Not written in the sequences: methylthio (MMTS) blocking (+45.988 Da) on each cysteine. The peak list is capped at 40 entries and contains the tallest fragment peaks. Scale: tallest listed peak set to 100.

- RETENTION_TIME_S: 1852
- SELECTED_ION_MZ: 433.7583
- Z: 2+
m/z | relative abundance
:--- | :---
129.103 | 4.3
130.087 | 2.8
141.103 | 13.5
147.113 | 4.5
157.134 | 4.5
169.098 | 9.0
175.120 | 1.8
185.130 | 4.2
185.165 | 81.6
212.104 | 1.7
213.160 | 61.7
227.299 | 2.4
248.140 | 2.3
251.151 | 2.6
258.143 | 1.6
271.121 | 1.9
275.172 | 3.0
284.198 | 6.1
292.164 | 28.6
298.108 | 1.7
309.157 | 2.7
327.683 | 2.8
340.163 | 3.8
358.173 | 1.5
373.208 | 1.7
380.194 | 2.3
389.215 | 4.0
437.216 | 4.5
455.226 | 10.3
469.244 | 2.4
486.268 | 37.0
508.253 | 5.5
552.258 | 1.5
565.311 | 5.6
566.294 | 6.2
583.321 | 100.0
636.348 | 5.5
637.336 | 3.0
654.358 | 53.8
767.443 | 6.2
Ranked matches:
1) VLAPPNQK (0.99)
Modified residues: none
Chemical formula: C39H67N11O11
Mass error: -0.1 ppm
Share of listed intensity explained: 91%
Cleavages seen: 7 of 7
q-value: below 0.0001
Organism: Arabidopsis thaliana
Interpreted peaks: 147.113 y1, 275.172 y2, 389.215 y3, 486.268 y4, 583.321 y5, 292.164 y5(2+), 654.358 y6, 327.683 y6(2+), 767.443 y7, 213.160 b2, 284.198 b3, 129.103 y1-H2O, 130.087 y1-NH3, 258.143 y2-NH3, 469.244 y4-NH3, 566.294 y5-NH3, 637.336 y6-NH3, 185.165 a2, 141.103 internal-AP-CO, 157.134 internal-LA-CO, 169.098 internal-AP, 185.130 internal-LA, 212.104 internal-PN, 309.157 internal-PPN, 340.163 internal-PNQ, 380.194 internal-APPN, 437.216 internal-PPNQ

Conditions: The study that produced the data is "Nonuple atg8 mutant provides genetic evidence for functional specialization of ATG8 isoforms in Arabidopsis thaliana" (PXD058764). organism=Arabidopsis thaliana. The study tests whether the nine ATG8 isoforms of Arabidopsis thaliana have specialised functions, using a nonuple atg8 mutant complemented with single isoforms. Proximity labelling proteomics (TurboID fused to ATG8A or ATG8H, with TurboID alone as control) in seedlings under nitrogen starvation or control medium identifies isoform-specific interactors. Sample details: strain: Col-0; material: seedlings, 7-day-old; extract: streptavidin pull-down of biotinylated proteins, on-bead trypsin digest. The digestion used trypsin. Instrument = Orbitrap Exploris 480; fragmentation = HCD.